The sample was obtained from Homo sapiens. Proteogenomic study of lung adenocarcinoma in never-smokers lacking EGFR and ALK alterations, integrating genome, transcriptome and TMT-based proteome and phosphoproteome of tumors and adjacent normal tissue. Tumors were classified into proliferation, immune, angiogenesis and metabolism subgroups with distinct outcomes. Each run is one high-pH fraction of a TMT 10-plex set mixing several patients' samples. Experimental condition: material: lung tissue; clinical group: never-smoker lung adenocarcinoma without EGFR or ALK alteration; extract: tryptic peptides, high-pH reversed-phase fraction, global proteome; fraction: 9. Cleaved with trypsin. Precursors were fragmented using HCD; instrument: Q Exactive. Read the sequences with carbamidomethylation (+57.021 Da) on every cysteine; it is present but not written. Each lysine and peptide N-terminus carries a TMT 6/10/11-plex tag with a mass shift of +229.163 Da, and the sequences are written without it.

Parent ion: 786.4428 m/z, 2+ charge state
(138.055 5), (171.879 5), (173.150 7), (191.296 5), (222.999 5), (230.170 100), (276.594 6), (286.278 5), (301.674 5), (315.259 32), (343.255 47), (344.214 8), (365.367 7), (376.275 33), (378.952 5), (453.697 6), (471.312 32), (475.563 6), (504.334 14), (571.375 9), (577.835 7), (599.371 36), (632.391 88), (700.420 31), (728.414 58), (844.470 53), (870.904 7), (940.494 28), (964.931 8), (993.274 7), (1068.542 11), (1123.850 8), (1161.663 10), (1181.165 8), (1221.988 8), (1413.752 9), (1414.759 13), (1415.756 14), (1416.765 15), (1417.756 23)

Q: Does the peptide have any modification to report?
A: No reportable modification.

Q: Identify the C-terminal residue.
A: K (lysine).

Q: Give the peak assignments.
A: y1 (376.275); y3 (504.334); y5 (632.391); y7 (844.470); b1 (343.255); b2 (471.312); b3 (599.371); b4 (728.414); b6 (940.494); b8 (1068.542); a1 (315.259); a3 (571.375); a4 (700.420); whole tag (230.170)

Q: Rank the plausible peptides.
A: {"LQQEPDGAGAK": "very high, 99%"}

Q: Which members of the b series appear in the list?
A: b1, b2, b3, b4, b6 and b8.

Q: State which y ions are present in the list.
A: y1, y3, y5 and y7.

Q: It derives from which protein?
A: Diacylglycerol kinase zeta (DGKZ, Q13574), residues 694 to 704.

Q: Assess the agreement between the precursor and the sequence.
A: Calculated m/z: 786.4433; error: -0.6 ppm.